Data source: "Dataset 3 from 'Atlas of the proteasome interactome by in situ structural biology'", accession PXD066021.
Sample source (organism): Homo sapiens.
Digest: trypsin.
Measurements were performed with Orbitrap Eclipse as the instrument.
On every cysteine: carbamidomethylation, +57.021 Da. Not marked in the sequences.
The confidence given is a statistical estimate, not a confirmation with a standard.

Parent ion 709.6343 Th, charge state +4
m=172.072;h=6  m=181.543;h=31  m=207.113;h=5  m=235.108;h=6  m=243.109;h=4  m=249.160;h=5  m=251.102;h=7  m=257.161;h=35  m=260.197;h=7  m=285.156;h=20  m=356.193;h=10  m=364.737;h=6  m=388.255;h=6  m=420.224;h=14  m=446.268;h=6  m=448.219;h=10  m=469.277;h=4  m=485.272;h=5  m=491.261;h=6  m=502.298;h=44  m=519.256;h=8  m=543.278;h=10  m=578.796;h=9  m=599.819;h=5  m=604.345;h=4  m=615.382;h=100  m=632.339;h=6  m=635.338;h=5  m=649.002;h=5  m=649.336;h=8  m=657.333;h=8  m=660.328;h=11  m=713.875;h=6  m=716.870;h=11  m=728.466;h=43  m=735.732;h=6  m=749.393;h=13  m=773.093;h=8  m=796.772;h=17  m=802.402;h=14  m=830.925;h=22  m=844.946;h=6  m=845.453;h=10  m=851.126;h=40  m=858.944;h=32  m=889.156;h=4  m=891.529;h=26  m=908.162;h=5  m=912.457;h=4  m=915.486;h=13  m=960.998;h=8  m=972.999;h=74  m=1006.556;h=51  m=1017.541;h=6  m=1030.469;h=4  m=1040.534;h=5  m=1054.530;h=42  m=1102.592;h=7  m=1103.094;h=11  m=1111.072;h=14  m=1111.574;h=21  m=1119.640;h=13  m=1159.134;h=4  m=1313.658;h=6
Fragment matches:
| m/z | ion |
|---|---|
| 260.20 | y2 +LK |
| 388.26 | y3 +Q |
| 502.30 | y4 +N |
| 615.38 | y5 +L |
| 728.47 | y6 +L |
| 364.74 | y6 2+ |
| 891.53 | y7 +Y |
| 446.27 | y7 2+ |
| 1006.56 | y8 +D |
| 1119.64 | y9 +I |
| 961.00 | y17 2+ |
| 1017.54 | y18 2+ +I |
| 1102.59 | y20 2+ +GL |
| 1159.13 | y21 2+ +L |
| 773.09 | y21 3+ |
| 796.77 | y22 3+ +A |
| 851.13 | y23 3+ +Y |
| 172.07 | b3 +GGG |
| 285.16 | b4 +L |
| 448.22 | b5 +Y |
| 519.26 | b6 +A |
| 632.34 | b7 +L |
| 802.40 | b17 2+ |
| 858.94 | b18 2+ +I |
| 915.49 | b19 2+ +I |
| 973.00 | b20 2+ +D |
| 649.00 | b20 3+ |
| 1054.53 | b21 2+ +Y |
| 1111.07 | b22 2+ +L |
| 485.27 | y4-NH3 |
| 257.16 | a4 |
| 420.22 | a5 |
| 491.26 | a6 |
| 604.35 | a7 |
| 207.11 | internal-YA-CO |
| 235.11 | internal-YA |
| 243.11 | internal-NQ |
| 356.19 | internal-LNQ |
| 469.28 | internal-LLNQ |
| 649.34 | b20 3+ M+1 |
| 1103.09 | y20 2+ M+1 |
| 1111.57 | b22 2+ M+1 |
Match: GGGLYALGLIHANHGGDIIDYLLNQLK
Estimated confidence: high, 99%
From protein: 26S proteasome non-ATPase regulatory subunit 1 (PSMD1, Q99460)
Location: 440-466
Taxon: Homo sapiens
Precursor neutral mass: 2834.508 Da
Cleavage: one end was not made by the enzyme